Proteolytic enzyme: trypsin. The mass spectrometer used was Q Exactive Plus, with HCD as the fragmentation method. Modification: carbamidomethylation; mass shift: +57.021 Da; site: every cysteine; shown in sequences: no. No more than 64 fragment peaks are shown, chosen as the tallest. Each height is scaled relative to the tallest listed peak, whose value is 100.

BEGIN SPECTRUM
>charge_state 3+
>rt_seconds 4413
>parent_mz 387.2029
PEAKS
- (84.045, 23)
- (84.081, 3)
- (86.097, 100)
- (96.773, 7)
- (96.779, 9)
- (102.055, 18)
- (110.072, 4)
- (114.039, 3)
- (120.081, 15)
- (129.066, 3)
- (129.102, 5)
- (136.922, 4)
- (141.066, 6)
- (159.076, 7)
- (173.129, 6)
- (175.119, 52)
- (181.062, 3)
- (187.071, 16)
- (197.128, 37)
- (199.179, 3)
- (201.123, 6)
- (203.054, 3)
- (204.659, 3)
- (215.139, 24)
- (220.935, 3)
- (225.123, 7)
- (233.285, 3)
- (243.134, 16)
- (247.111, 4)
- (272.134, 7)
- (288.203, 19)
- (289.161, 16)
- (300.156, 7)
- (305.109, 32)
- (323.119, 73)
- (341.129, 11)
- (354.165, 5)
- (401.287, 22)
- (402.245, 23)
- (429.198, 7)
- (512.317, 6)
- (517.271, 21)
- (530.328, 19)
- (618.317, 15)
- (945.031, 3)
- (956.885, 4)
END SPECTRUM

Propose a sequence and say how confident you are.
GELEITDINR
Probability correct: 99%

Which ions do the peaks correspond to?
imm(E-H2O) 84.045, imm(L/I) 86.097, imm(E) 102.055, a2 159.076, y1 175.119, b2 187.071, y2-NH3 272.134, y2 289.161, b3 300.156, y3 402.245, b4 429.198, y4 517.271, y5 618.317

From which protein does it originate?
Glucose-1-phosphate thymidylyltransferase 1 (rfbA, P37744, Escherichia coli), residues 196 to 205.

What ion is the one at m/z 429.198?
At m/z 429.198 the ion is b4, which denotes the first 4 residues (GELE), charge 1+.